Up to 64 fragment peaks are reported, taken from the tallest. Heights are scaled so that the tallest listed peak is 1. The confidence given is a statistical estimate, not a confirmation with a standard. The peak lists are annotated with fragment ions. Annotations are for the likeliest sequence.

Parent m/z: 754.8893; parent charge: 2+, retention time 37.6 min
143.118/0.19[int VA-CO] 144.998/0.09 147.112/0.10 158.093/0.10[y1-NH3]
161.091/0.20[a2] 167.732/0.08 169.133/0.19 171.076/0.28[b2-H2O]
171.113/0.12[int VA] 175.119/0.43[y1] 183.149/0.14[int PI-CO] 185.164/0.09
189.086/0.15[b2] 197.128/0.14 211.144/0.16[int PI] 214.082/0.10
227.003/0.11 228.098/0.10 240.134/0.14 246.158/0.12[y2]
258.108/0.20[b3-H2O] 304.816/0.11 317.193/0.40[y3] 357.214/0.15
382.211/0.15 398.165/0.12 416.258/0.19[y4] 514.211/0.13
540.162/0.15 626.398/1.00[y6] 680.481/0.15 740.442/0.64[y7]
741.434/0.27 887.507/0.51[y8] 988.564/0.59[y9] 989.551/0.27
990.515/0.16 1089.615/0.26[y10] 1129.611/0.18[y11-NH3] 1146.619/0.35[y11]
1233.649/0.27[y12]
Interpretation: TSSSGTTFNPIVAAR [confident]
Elemental formula: C64H105N19O23 | Calculated monoisotopic mass: 1507.7631 Da | Precursor error: +0.6 ppm | Cleavages seen: 12 of 14 | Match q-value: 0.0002 | Protein: Drebrin-like protein (MMYC01_202805, A0A175W8Z3) | Species: Madurella mycetomatis | Observed mass: 1507.764 Da | Termini: one end was not made by the enzyme | Order taken from the database: T1-S2, P10-I11

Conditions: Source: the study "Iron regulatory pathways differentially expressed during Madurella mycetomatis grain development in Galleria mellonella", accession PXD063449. Sample: Madurella mycetomatis. Conditions of this sample: strain: MM55; material: mycelia; treatment: iron limitation; time: 7 days; medium: iron-deplete yeast nitrogen base with glucose and glutamine, pH 6.5; extract: SDS lysate, FASP tryptic digest. Digest: trypsin. Data were collected with HCD fragmentation on Q Exactive.